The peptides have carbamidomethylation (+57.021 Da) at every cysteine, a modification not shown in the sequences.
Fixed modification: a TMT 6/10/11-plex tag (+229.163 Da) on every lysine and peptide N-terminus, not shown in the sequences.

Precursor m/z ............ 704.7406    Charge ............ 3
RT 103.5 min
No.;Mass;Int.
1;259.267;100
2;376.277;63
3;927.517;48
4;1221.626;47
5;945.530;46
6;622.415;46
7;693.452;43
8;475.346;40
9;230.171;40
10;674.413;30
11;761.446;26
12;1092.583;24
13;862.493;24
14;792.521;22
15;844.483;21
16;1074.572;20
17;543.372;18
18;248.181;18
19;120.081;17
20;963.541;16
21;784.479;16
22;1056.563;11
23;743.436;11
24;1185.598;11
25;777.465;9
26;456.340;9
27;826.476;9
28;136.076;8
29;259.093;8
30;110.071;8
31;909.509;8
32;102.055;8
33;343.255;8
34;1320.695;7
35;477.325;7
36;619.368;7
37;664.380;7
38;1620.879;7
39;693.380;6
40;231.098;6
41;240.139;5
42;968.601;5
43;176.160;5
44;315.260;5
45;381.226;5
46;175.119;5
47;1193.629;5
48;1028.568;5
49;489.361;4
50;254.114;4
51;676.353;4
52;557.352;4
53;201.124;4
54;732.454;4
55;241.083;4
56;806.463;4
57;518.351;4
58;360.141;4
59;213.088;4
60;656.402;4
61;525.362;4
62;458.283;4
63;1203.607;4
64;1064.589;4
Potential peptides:
#1 ILSMSTTEEVVAFVK (99%)
Modifications: only the fixed ones
Theoretical neutral mass: 2111.1954 Da
Error: +2.2 ppm
Share of listed intensity explained: 65%
Annotated peaks: 102.06 -> E immonium, 120.08 -> F immonium, 201.12 -> int LS, 213.09 -> int TE-H2O, 230.17 -> tag ion, 231.10 -> int TE, 241.08 -> int EE-H2O, 259.09 -> int EE, 315.26 -> a1, 343.26 -> b1, 360.14 -> int TEE, 376.28 -> y1, 456.34 -> b2, 475.35 -> y2, 525.36 -> b3-H2O, 543.37 -> b3, 622.42 -> y3, 656.40 -> b4-H2O, 674.41 -> b4, 693.45 -> y4, 743.44 -> b5-H2O, 761.45 -> b5, 792.52 -> y5, 844.48 -> b6-H2O, 862.49 -> b6, 945.53 -> b7-H2O, 963.54 -> b7, 1064.59 -> a8, 1074.57 -> b8-H2O, 1092.58 -> b8, 1193.63 -> a9, 1203.61 -> b9-H2O, 1221.63 -> b9, 1320.70 -> b10

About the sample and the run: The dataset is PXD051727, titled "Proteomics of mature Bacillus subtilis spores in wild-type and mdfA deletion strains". The sample was taken from Bacillus subtilis PY79. Sample details: strain: PY79; material: mature spores; extract: high pH reversed-phase peptide fraction; fraction: 6. Proteolysis: trypsin. The spectra were recorded on Orbitrap Fusion.